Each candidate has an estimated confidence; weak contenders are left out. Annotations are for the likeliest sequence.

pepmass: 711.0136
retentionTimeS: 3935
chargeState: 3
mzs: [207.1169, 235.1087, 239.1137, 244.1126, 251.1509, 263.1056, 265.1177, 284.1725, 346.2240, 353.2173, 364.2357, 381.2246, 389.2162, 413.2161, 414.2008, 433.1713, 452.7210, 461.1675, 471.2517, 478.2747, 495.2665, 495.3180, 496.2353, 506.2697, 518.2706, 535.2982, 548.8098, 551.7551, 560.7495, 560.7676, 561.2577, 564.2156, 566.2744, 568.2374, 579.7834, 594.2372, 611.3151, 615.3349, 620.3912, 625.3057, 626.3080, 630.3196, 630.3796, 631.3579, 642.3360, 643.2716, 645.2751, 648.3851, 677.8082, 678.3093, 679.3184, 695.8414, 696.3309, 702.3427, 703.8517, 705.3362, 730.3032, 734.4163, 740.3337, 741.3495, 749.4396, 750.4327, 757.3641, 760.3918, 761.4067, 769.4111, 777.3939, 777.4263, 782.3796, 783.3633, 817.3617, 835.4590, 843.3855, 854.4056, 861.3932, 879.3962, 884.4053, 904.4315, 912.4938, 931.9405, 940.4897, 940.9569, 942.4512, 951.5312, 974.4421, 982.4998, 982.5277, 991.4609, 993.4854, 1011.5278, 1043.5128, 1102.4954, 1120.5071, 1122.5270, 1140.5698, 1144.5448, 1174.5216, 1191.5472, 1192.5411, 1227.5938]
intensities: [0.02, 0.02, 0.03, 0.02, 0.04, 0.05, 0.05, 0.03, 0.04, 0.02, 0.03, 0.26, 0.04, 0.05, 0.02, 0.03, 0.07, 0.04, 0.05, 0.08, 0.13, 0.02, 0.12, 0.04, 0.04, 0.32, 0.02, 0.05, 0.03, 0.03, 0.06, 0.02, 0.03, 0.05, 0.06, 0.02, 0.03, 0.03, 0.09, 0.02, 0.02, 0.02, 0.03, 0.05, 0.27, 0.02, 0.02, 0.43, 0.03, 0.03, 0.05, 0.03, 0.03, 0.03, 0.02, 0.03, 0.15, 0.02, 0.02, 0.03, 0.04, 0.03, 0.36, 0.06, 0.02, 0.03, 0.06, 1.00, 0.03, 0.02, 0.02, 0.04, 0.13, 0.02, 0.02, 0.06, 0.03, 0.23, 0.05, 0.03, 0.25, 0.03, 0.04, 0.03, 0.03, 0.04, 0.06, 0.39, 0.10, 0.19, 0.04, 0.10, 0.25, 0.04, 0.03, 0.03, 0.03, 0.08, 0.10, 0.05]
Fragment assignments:
- 284.1725: y2 +HK
- 381.2246: y3 +P
- 495.2665: y4 +N
- 642.3360: y5 +F
- 757.3641: y6 +D
- 904.4315: y7 +F
- 452.7210: y7 2+
- 991.4609: y8 +S
- 496.2353: y8 2+
- 1120.5071: y9 +E
- 1191.5472: y10 +A
- 677.8082: y11 2+ +Y
- 884.4053: y15 2+
- 251.1509: b2 +HL
- 364.2357: b3 +L
- 478.2747: b4 +N
- 535.2982: b5 +G
- 648.3851: b6 +I
- 777.4263: b7 +E
- 389.2162: b7 2+
- 940.4897: b8 +Y
- 1011.5278: b9 +A
- 506.2697: b9 2+
- 1140.5698: b10 +E
- 1227.5938: b11 +S
- 625.3057: y5-NH3
- 740.3337: y6-NH3
- 974.4421: y8-NH3
- 1102.4954: y9-H2O
- 551.7551: y9-H2O 2+
- 1174.5216: y10-NH3
- 931.9405: y16-H2O 2+
- 346.2240: b3-H2O
- 518.2706: b5-NH3
- 630.3796: b6-H2O
- 631.3579: b6-NH3
- 760.3918: b7-NH3
- 679.3184: b12-NH3 2+
- 620.3912: a6
- 912.4938: a8
- 705.3362: prec-NH3 3+
- 235.1087: int. YA
- 414.2008: int. NGIE
- 678.3093: y11 2+ isotope
- 1192.5411: y10 isotope
Peptide: HLLNGIEYAESFDFNPHK
Confidence in the match: 0.99
Close rivals: none close
Modifications: none
Chemical formula: C98H139N25O29
Share of listed intensity explained: 73%
Bonds covered: 15 of 17
Observed mass: 2130.019 Da
Order taken from the database: H1-L2, H17-K18

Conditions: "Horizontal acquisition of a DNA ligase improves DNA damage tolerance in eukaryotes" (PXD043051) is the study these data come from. The sample originates from Adineta vaga. The sample: material: whole animal soluble protein extract. Digestion protease: trypsin. Analysis was carried out on timsTOF Pro.